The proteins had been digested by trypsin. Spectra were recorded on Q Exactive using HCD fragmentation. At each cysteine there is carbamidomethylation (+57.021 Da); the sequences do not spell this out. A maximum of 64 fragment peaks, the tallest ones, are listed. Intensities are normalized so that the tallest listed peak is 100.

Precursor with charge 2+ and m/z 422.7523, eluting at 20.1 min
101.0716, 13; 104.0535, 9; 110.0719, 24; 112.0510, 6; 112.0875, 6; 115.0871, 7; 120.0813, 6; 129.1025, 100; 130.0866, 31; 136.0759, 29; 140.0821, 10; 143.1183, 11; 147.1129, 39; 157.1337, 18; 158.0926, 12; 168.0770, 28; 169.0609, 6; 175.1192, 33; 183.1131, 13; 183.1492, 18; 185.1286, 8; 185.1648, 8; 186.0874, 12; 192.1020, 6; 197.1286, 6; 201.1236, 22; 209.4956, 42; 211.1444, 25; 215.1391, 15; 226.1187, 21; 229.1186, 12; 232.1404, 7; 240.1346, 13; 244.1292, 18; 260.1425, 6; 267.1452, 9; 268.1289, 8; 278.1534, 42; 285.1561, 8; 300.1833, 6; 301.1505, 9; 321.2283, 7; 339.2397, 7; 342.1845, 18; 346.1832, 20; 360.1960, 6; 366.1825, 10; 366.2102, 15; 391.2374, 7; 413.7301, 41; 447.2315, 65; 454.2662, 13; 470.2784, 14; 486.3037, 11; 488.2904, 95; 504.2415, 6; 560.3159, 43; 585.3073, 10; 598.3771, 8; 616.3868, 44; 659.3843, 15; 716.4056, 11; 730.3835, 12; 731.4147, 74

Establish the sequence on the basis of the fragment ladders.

Precursor m/z = 422.7523, charge = 2+, neutral mass = 843.490 Da.

Here is the y series, read from the C-terminus and starting from water plus a proton (19.018):
y1 147.1129: +128.0951 = K
y2 278.1534: +131.0405 = M
y3 391.2374: +113.0840 = L/I
y4 488.2904: +97.0530 = P
y5 616.3868: +128.0964 = K
y6 731.4147: +115.0279 = D
Taking the last y ion from MH+ leaves 113.08 = L/I

Here is the b series, read from the N-terminus and starting from a proton (1.007):
b2 229.1186: +228.1113 = a gap that could be D + L/I, or E + V, or M + P
b4 454.2662: +225.1476 = a gap that could be K + P
Whole peptide (MH+, less water) minus the last b ion: 372.22 = residues left unassigned

The assignment is IDKPIMK, and calculation gives its mass as 843.489 Da. Note that the steps do not separate L from I.

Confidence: confident
Fragment ions: 147.1129 -> y1, 278.1534 -> y2, 391.2374 -> y3, 488.2904 -> y4, 616.3868 -> y5, 731.4147 -> y6, 366.2102 -> y6^2, 229.1186 -> b2, 454.2662 -> b4, 129.1025 -> y1-18, 130.0866 -> y1-17, 260.1425 -> y2-18, 470.2784 -> y4-18, 300.1833 -> y5-17^2, 201.1236 -> a2, 339.2397 -> int. KPI, 342.1845 -> int. PIM, 104.0535 -> imm. M